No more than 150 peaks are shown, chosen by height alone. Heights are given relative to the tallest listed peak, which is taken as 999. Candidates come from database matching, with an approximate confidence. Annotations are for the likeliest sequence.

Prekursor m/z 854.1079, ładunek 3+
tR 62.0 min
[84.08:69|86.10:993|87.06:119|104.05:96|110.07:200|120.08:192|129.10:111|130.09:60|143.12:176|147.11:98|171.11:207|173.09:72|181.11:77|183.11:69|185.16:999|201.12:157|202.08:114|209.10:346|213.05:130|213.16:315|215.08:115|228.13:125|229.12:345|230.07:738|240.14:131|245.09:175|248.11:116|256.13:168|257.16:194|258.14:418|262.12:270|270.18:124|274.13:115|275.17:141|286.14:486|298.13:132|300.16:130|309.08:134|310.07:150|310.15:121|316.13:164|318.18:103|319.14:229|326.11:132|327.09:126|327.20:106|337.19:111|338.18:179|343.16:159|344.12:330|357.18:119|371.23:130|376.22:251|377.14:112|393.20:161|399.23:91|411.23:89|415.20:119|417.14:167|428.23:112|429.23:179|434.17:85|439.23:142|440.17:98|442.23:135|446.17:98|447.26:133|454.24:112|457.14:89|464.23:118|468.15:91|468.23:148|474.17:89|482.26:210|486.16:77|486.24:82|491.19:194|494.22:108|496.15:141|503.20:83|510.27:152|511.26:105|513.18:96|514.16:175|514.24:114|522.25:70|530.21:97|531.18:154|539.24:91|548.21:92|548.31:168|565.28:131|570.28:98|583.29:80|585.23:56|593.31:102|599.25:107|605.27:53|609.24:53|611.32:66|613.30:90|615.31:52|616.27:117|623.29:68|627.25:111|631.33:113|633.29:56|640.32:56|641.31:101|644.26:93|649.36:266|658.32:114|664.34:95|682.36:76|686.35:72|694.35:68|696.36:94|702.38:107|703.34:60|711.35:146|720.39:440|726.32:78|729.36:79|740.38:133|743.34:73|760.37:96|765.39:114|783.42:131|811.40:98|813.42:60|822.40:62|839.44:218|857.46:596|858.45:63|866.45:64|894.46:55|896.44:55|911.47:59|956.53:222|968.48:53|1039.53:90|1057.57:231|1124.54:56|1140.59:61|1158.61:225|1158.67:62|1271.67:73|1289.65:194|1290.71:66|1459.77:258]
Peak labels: imm K-NH3 = 84.08, imm L/I = 86.10, imm N = 87.06, imm M = 104.05, imm H = 110.07, imm F = 120.08, y1-H2O = 129.10, y1-NH3 = 130.09, y1 = 147.11, a2 = 185.16, b2 = 213.16, y2-H2O = 257.16, y2-NH3 = 258.14, int. GIV = 270.18, y2 = 275.17, int. VEG = 286.14, int. EGL = 300.16, int. HAT = 310.15, int. FGI = 318.18, int. NFG = 319.14, b3 = 327.20, int. TVH = 338.18, int. IND = 343.16, int. NDN = 344.12, y3 = 376.22, int. GIVE = 399.23, y8++ = 429.23, int. DNFG = 434.17, int. TTVH = 439.23, b4 = 442.23, y4 = 447.26, int. NDNF = 491.19, b5-NH3 = 539.24, y5 = 548.31, y6-H2O = 631.33, y6 = 649.36, y7-H2O = 702.38, b6 = 703.34, y7 = 720.39, b7-NH3 = 743.34, b7 = 760.37, y8-H2O = 839.44, y8 = 857.46, y8 iso1 = 858.45, y9 = 956.53, y10-H2O = 1039.53, y10 = 1057.57, b11-H2O = 1140.59, b11 = 1158.61, b12 = 1271.67, y12 = 1289.65, y14 = 1459.77
Ranking:
1) VINDNFGIVEGLMTTVHATTATQK - confident, 99%
Mods: none | Formula: C111H182N30O37S | Calculated mass: 2559.3003 Da | Precursor mass error: +0.6 ppm | Matched intensity: 48% | Cleavages seen: 18 of 23 | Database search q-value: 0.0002 | Neutral mass: 2559.302 Da

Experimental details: Protein digestion was performed with trypsin.